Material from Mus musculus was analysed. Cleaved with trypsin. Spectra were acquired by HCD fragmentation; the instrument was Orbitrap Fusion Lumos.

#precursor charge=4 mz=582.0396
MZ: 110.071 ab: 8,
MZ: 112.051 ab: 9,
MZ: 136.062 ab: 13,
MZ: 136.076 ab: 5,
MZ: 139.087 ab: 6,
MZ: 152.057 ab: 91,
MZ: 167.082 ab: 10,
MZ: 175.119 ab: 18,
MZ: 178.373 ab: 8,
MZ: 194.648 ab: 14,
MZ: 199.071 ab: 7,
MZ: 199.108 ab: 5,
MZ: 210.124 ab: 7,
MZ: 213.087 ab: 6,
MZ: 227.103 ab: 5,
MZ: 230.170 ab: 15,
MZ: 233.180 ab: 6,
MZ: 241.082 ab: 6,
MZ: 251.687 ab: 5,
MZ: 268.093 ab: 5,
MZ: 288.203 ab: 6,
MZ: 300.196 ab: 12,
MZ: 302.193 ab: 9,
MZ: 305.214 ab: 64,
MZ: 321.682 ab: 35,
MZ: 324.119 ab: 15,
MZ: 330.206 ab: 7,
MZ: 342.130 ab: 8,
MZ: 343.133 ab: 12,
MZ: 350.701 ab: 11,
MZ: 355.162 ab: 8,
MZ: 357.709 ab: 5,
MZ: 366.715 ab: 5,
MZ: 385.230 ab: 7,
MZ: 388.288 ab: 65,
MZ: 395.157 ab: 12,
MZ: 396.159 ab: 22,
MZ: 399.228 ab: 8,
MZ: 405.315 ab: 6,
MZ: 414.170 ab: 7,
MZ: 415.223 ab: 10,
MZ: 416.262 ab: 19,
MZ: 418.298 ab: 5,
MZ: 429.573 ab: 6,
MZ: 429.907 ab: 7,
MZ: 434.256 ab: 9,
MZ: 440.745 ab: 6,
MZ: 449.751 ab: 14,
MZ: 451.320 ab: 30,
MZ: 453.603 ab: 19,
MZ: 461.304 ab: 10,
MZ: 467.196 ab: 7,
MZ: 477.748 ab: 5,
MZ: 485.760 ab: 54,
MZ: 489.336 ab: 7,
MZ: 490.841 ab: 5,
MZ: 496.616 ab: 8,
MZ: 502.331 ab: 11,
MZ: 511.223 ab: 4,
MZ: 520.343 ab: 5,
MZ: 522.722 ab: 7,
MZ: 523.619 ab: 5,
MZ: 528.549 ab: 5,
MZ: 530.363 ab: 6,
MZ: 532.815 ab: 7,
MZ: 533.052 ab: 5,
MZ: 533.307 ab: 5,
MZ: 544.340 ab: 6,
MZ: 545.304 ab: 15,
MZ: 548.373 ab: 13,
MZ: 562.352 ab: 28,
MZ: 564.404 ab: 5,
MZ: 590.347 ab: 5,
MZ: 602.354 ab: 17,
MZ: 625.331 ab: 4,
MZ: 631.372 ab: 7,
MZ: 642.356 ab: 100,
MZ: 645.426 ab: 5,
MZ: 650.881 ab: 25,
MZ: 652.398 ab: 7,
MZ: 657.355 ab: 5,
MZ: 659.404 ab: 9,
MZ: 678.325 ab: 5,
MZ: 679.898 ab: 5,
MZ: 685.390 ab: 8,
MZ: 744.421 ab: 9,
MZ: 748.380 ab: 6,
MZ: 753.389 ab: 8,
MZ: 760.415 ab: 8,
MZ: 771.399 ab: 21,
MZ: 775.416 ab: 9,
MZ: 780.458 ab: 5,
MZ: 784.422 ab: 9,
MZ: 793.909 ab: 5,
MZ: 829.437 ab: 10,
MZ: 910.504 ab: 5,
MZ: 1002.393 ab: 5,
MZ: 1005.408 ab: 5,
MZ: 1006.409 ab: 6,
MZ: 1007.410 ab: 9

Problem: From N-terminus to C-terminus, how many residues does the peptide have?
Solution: Length: 13 residues.

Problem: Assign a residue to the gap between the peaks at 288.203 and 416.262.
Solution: With a residue mass of 128.059, glutamine (Q) matches the gap of 128.059.

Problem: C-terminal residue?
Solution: Arginine (R)

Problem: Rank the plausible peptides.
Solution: [Acetyl]-SK[TMTpro]S[Phospho]ES[Phospho]PK[TMTpro]EPEQLR
Probability: 0.95
Other possibilities: none in contention

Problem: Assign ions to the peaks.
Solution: y5 642.356, tag ion 305.214, y5++ 321.682, b2 562.352, y8++ 650.881, y6 771.399, y3 416.262, y1 175.119, y7++ 602.354, y4 545.304, y8+++ 434.256, internal-PK[TMTpro]E 659.404, b4-H3PO4 760.415, y6-H2O 753.389, y9-H3PO4++ 685.390, internal-PEQ 355.162, b3-H3PO4 631.372, y2 288.203, b2-H2O 544.340, y5-NH3 625.331